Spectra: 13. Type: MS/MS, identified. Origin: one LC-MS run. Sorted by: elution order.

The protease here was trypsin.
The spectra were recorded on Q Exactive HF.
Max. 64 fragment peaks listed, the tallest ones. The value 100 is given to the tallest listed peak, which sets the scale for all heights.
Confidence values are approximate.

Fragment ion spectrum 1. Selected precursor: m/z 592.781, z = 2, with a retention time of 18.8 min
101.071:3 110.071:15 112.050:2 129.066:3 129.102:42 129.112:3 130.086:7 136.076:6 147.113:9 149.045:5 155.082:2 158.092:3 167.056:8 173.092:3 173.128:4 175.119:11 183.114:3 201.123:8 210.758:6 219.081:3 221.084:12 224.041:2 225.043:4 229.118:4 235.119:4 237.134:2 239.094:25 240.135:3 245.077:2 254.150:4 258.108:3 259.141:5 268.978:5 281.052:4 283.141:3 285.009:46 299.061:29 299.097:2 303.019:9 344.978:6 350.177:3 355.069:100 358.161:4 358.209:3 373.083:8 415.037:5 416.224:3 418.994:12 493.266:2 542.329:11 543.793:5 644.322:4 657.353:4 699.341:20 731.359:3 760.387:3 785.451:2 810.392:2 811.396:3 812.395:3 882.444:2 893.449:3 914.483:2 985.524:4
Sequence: LDEQPGEGSPR
Chance of being right: 90%
Formula: C48H77N15O20; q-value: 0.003
Peak assignments: y1 175.119, y4 416.224, y7 699.341, y7^2 350.177, b2 229.118, b3 358.161, y1-NH3 158.092, a2 201.123, imm. Q 101.071, imm. R 129.112
Likely co-fragmented peptide: VTAEKDPANLK, 2+, precursor 593.33. Ions: y1 147.113, y5 542.329, b6 644.322, y6 657.353, y7 785.451, y9 985.524

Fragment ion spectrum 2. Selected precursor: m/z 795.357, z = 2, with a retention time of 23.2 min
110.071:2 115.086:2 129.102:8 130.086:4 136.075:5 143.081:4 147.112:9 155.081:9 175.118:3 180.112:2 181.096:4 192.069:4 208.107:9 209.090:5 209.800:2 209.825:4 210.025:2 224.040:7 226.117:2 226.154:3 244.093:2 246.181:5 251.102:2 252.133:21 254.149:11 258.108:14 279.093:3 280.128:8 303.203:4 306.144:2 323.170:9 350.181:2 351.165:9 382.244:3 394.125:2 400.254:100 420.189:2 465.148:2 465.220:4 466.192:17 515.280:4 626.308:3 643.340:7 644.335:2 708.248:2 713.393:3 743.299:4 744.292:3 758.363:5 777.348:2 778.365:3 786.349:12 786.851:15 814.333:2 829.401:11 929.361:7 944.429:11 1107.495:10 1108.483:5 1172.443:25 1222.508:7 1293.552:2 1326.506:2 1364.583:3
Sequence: QPAADYDADQDPGVK
Chance of being right: 99%
Formula: C67H100N18O27; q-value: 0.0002
Peak assignments: y1 147.112, y2 246.181, y3 303.203, y4 400.254, y5 515.280, y6 643.340, y7 758.363, y8 829.401, y9 944.429, y10 1107.495, y11 1222.508, y12 1293.552, y13 1364.583, b2 226.117, y1-H2O 129.102, y1-NH3 130.086, y4-H2O 382.244, y6-NH3 626.308, b2-H2O 208.107, b2-NH3 209.090, b3-NH3 280.128, b4-H2O 350.181, b4-NH3 351.165, b5-NH3 466.192, b7-H2O 743.299, b8-H2O 814.333, b9-H2O 929.361, b11-H2O 1172.443, b13-H2O 1326.506, prec-H2O^2 786.349, prec-NH3^2 786.851, internal AA-CO 115.086, internal AA 143.081, internal PG 155.081, internal DQ 244.093, internal PGV 254.149, internal AAD 258.108, internal DYD 394.125, imm. Y 136.075

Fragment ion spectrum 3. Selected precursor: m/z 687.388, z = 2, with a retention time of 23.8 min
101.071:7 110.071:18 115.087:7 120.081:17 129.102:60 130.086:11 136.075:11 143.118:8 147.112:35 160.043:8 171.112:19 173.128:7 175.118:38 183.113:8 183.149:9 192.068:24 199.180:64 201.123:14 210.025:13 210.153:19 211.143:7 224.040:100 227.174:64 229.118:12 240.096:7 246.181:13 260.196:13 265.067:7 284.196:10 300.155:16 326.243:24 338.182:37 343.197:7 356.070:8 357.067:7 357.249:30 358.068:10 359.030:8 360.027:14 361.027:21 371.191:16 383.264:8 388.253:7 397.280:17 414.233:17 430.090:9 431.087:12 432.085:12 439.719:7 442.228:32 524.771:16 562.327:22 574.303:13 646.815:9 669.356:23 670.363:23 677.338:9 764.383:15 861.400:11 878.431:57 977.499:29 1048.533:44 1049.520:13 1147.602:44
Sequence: LIVAVNSDASTKR
Chance of being right: 99%
Formula: C58H104N18O20; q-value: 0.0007
Peak assignments: y1 175.118, y5 562.327, y7 764.383, y8 878.431, y8^2 439.719, y9 977.499, y10 1048.533, y10^2 524.771, y11 1147.602, y11^2 574.303, b2 227.174, b3 326.243, b4 397.280, y8-NH3 861.400, a2 199.180, internal IVA 284.196, internal IVAV 383.264

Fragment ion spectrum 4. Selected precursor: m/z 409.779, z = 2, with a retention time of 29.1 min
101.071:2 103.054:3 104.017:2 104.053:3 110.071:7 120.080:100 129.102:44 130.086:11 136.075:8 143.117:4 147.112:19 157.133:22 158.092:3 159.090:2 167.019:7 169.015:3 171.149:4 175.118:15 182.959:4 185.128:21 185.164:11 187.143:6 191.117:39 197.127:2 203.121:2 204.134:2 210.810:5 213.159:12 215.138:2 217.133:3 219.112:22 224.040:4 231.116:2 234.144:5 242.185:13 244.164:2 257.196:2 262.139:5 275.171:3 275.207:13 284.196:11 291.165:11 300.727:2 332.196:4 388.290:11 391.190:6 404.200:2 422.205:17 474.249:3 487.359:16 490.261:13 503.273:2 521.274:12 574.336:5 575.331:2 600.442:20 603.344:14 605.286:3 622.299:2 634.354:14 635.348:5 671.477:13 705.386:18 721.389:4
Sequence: FAIVLKK
Chance of being right: 99%
Formula: C41H71N9O8; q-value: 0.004
Peak assignments: y1 147.112, y2 275.207, y3 388.290, y4 487.359, y5 600.442, y5^2 300.727, y6 671.477, b2 219.112, b3 332.196, y1-H2O 129.102, y1-NH3 130.086, y2-H2O 257.196, a2 191.117, internal IV-CO 185.164, internal IV 213.159, internal LK 242.185, internal AIV 284.196, imm. F 120.080
Likely co-fragmented peptide: IAIVMGSK, 2+, precursor 409.74. Ions: b2 185.128, y2 234.144, y3 291.165, y4 422.205, y5 521.274, y6 634.354

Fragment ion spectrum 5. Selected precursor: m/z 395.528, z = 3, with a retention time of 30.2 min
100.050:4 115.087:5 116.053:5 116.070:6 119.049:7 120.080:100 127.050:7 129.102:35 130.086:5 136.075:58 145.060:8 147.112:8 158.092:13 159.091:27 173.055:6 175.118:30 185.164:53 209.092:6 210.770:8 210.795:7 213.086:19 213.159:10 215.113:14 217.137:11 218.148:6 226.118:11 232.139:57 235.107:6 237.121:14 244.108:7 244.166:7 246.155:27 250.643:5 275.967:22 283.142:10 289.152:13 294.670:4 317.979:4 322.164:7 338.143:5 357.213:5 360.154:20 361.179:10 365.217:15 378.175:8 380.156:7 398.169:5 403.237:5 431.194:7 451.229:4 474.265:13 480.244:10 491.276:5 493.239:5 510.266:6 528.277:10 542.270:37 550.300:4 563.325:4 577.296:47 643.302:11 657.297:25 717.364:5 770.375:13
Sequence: DGNKLDFYGR
Chance of being right: 99%
Formula: C52H77N15O17; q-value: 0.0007
Peak assignments: y1 175.118, y2 232.139, y4 542.270, y5 657.297, y6 770.375, b2 173.055, b5 528.277, b6 643.302, y1-NH3 158.092, y2-NH3 215.113, y3-NH3 378.175, b4-NH3 398.169, b5-H2O 510.266, a2 145.060, internal KLD 357.213, imm. F 120.080, imm. Y 136.075

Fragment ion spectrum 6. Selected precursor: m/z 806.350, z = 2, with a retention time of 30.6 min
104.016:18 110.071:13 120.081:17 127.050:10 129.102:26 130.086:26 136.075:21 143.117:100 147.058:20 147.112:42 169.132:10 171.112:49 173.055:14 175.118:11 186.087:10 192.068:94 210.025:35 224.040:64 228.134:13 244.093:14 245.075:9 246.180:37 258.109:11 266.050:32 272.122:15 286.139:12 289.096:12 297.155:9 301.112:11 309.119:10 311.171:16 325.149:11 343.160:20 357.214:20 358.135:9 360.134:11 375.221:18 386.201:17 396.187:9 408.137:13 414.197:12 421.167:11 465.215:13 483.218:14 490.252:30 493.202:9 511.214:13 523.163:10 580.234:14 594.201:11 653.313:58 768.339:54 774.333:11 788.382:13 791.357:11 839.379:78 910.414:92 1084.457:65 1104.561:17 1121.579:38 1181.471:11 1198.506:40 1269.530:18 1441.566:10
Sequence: GLGDANC[+71.0371]AADYDEVK
Chance of being right: 90%
Peak assignments: y1 147.112, y2 246.180, y3 375.221, y4 490.252, y5 653.313, y6 768.339, y7 839.379, y8 910.414, y9 1084.457, y10 1198.506, y11 1269.530, b2 171.112, b3 228.134, b4 343.160, b5 414.197, y1-H2O 129.102, y1-NH3 130.086, y3-H2O 357.214, y10-NH3 1181.471, b4-H2O 325.149, b5-H2O 396.187, b6-NH3 511.214, a2 143.117, a5 386.201, internal GD 173.055, internal AN 186.087, internal GDA 244.093, internal DE 245.075, internal AAD 258.109, internal LGD 286.139, internal NC[+71.0371] 289.096, internal DAN 301.112, internal GDAN 358.135, internal ANC[+71.0371] 360.134, internal YDE 408.137, internal AADY 421.167, internal DYDE 523.163, imm. Y 136.075

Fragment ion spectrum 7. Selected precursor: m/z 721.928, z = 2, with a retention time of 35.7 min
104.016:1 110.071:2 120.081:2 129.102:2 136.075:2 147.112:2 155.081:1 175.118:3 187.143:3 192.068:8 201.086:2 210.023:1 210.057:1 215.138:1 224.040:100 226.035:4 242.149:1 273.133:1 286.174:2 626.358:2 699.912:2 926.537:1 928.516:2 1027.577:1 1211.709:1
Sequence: TIALVYRPGSPLR
Chance of being right: 90%
Formula: C66H111N19O17; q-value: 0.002
Peak assignments: y1 175.118, y6 626.358, b2 215.138, b3 286.174, y8-NH3 928.516, y9-NH3 1027.577, y11-NH3 1211.709, a2 187.143, imm. Y 136.075

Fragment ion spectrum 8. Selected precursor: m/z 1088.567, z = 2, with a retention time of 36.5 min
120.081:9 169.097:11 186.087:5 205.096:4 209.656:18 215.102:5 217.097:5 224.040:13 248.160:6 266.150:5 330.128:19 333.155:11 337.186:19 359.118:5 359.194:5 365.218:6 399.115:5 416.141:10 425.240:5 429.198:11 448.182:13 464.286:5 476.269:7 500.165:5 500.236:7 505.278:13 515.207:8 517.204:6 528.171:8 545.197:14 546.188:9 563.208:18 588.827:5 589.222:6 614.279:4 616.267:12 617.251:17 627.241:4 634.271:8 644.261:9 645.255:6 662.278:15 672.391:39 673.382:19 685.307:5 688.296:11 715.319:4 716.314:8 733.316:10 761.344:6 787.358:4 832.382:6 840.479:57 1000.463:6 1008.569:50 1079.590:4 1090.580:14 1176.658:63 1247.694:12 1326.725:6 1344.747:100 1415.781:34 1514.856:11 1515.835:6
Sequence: FGQDDVVAPAPAPAPAPVVETK
Chance of being right: 99%
Formula: C99H154N24O31; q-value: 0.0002
Peak assignments: y2 248.160, y4 476.269, y6 672.391, y8 840.479, y10 1008.569, y12 1176.658, y12^2 588.827, y13 1247.694, y14 1344.747, y15 1415.781, y16 1514.856, b2 205.096, b3 333.155, b4 448.182, b5 563.208, b6 662.278, b7 761.344, b8 832.382, b10 1000.463, y3-H2O 359.194, y14-H2O 1326.725, b5-H2O 545.197, b6-H2O 644.261, b6-NH3 645.255, internal AP 169.097, internal GQ 186.087, internal DV 215.102, internal PAP 266.150, internal DDV 330.128, internal APAP 337.186, internal QDD 359.118, internal PAPV 365.218, internal GQDD 416.141, internal PVVE 425.240, internal DDVV 429.198, internal PAPVV 464.286, internal PAPAPA 505.278, imm. F 120.081

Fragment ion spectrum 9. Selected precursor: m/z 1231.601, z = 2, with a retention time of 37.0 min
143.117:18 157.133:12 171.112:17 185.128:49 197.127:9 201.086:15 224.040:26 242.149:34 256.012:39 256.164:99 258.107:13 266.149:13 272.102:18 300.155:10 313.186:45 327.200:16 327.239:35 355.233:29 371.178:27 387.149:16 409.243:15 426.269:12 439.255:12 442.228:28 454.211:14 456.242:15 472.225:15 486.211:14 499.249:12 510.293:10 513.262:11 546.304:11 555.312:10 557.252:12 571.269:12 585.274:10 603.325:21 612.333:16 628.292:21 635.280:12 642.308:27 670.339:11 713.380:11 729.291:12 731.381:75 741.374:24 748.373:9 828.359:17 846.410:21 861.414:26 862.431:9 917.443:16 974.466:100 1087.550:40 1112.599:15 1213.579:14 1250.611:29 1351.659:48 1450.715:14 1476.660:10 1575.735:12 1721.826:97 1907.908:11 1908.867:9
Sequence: IAAVAEGEPC[+71.0371]VTYIGADGAGHYVK
Chance of being right: 90%
Peak assignments: y3 409.243, y4 546.304, y5 603.325, y7 731.381, y8 846.410, y9 917.443, y10 974.466, y11 1087.550, y12 1250.611, y13 1351.659, y14 1450.715, y16 1721.826, y16^2 861.414, b2 185.128, b3 256.164, b4 355.233, b5 426.269, b6 555.312, b7 612.333, b8 741.374, a2 157.133, a4 327.239, a8 713.380, internal AV-CO 143.117, internal AV 171.112, internal AE 201.086, internal AAV 242.149, internal AEG 258.107, internal VAE 300.155, internal AAVA 313.186, internal AEGE 387.149, internal PC[+71.0371]VTY 635.280

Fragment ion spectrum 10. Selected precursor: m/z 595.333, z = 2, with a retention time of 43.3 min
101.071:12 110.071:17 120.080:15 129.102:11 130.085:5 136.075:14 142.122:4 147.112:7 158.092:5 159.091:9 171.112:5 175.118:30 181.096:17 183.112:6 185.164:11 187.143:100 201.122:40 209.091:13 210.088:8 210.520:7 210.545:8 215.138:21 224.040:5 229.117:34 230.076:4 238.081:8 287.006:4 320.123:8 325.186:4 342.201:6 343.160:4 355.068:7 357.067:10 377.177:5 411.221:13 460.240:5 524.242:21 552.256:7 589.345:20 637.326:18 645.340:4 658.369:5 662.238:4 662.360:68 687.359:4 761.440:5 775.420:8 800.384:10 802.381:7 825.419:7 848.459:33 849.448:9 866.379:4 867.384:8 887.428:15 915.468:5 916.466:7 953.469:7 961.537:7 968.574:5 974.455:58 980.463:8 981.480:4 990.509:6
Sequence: DLISVPAGVYR
Chance of being right: 99%
Formula: C54H88N14O16; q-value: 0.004
Peak assignments: y1 175.118, y6 662.360, y8 848.459, y9 961.537, b2 229.117, b3 342.201, y1-NH3 158.092, b4-H2O 411.221, a2 201.122, internal VPAG 325.186, imm. Y 136.075

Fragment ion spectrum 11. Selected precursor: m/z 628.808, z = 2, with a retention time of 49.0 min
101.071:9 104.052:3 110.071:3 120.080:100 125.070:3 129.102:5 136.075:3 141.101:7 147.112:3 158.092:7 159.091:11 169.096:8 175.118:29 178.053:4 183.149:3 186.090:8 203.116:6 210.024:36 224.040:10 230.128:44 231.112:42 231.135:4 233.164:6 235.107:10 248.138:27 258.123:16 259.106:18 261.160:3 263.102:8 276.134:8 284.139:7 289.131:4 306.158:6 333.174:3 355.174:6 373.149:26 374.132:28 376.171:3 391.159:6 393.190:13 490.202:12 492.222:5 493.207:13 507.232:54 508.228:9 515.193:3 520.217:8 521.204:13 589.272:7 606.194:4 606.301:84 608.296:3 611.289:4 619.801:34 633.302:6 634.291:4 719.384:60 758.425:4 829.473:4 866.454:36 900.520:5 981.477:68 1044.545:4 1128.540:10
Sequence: QFDFLVNSMR
Chance of being right: 99%
Formula: C56H85N15O16S; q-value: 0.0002
Peak assignments: y1 175.118, y2 306.158, y3 393.190, y4 507.232, y5 606.301, y6 719.384, y7 866.454, y8 981.477, y9 1128.540, b2 276.134, b3 391.159, y1-NH3 158.092, y2-NH3 289.131, y4-NH3 490.202, y5-NH3 589.272, b2-H2O 258.123, b2-NH3 259.106, b3-H2O 373.149, b3-NH3 374.132, b4-H2O 520.217, b4-NH3 521.204, b5-H2O 633.302, a1 101.071, a2 248.138, prec-H2O^2 619.801, internal FL-CO 233.164, internal FD-CO 235.107, internal FL 261.160, internal FD 263.102, imm. M 104.052, imm. F 120.080

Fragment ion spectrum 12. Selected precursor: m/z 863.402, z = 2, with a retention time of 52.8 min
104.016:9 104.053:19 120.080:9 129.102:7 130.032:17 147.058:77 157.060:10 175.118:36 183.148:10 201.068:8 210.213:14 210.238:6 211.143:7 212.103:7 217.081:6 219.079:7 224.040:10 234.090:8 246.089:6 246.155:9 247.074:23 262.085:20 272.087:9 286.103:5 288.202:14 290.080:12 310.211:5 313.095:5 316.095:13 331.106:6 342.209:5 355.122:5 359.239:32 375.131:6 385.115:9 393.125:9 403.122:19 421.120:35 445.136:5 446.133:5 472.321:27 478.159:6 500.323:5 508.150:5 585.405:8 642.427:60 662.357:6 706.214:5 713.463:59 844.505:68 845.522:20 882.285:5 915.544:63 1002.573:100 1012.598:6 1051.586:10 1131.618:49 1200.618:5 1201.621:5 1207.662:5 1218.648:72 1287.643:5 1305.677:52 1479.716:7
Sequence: MDC[+71.0371]SSESAMAGLLALR
Chance of being right: 90%
Peak assignments: y1 175.118, y2 288.202, y3 359.239, y4 472.321, y5 585.405, y6 642.427, y7 713.463, y8 844.505, y9 915.544, y10 1002.573, y11 1131.618, y12 1218.648, y13 1305.677, y14 1479.716, b2 247.074, b3 421.120, b4 508.150, b8 882.285, y3-NH3 342.209, y12-NH3 1201.621, b6-H2O 706.214, a2 219.079, a3 393.125, internal SE 217.081, internal C[+71.0371]S-CO 234.090, internal C[+71.0371]S 262.085, internal DC[+71.0371] 290.080, internal C[+71.0371]SSE 478.159, imm. M 104.053

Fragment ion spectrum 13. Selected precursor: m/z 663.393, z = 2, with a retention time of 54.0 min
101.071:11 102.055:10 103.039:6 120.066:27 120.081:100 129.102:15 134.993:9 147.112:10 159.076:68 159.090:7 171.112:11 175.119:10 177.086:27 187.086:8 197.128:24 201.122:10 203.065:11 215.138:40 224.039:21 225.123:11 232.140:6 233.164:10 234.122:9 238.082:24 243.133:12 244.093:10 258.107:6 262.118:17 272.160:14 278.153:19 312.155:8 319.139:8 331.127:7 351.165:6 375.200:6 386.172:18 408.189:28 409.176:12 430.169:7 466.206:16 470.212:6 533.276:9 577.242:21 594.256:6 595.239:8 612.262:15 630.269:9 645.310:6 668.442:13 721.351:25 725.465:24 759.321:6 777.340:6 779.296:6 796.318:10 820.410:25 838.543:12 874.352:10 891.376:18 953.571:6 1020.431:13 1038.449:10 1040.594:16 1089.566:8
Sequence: ATISDLGPLLLGR
Chance of being right: 90%
Formula: C59H104N16O18; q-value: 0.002
Peak assignments: y1 175.119, y2 232.140, y6 668.442, y7 725.465, y8 838.543, y9 953.571, y10 1040.594